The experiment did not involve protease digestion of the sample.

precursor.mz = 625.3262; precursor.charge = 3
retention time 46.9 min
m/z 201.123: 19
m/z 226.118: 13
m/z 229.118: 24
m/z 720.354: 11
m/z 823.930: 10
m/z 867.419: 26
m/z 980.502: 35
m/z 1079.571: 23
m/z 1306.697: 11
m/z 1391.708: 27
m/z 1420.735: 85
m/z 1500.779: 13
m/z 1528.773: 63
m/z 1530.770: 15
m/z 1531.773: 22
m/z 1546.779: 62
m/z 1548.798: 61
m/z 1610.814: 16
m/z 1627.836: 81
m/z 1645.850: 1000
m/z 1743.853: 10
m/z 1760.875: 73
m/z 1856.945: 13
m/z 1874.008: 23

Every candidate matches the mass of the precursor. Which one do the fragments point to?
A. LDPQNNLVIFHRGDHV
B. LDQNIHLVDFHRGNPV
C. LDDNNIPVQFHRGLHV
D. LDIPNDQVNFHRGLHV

Best fit: A
Matches (b and y ions) = 10 for A, 3 for B, 3 for C and 3 for D.

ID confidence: 99%
Peak assignments: 201.123 = a(2); 226.118 = PQ internal; 229.118 = b(2); 720.354 = y(6); 867.419 = y(7); 980.502 = y(8); 1079.571 = y(9); 1306.697 = y(11); 1420.735 = y(12); 1531.773 = y(13)-NH3; 1548.798 = y(13); 1627.836 = y(14)-H2O; 1645.850 = y(14); 1743.853 = y(15)-NH3; 1760.875 = y(15)